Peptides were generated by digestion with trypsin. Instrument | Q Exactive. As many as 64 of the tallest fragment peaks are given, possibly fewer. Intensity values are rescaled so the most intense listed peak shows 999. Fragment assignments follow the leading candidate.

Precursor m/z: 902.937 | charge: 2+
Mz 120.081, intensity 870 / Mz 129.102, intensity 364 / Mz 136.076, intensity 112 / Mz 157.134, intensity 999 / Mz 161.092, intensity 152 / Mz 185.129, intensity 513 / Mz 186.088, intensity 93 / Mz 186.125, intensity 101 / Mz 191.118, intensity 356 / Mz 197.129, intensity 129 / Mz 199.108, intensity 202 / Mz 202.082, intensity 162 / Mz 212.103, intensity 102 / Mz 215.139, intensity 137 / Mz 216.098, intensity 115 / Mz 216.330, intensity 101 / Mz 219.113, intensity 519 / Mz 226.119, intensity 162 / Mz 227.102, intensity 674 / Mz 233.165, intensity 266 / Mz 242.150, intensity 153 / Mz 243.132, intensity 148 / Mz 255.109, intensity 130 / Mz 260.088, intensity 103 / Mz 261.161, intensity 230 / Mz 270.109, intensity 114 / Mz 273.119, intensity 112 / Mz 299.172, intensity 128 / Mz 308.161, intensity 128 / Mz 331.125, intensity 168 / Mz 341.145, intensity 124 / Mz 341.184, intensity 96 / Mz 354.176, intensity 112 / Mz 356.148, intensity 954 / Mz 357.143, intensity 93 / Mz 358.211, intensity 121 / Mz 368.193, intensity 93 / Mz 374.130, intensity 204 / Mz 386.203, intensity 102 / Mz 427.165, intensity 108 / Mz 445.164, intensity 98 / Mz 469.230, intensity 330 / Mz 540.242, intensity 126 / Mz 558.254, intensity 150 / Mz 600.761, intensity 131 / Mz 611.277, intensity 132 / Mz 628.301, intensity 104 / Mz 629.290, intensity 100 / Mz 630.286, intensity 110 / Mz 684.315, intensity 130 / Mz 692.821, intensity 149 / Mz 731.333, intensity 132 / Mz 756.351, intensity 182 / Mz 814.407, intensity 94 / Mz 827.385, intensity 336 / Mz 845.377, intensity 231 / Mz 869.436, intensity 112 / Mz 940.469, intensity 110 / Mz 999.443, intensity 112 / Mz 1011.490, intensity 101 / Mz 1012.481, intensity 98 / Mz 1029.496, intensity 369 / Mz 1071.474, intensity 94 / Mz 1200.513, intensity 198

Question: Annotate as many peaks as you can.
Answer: 157.134: a2, 356.148: internal PEE, 120.081: imm F, 185.129: b2, 1029.496: b12, 469.230: internal PEEL, 331.125: internal SGDA, 202.082: internal GGS, 242.150: b3, 161.092: y2, 558.254: b7, 692.821: b15^2, 611.277: b8-18, 299.172: b4, 308.161: y3, 540.242: b7-18, 341.145: internal NPE, 358.211: a5, 628.301: b14^2, 260.088: internal SGD, 386.203: b5, 1011.490: b12-18, 629.290: b8, 814.407: b10, 368.193: b5-18

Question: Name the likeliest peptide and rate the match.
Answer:
#1 ALGGSGDAGKTNPEELFAA (99%)

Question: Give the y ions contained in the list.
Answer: y2 and y3.

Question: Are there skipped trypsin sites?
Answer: 1, on the C-terminal side of K10.

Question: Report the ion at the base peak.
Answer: m/z 157.134 = a2; the first 2 residues (AL), charge 1+, minus CO.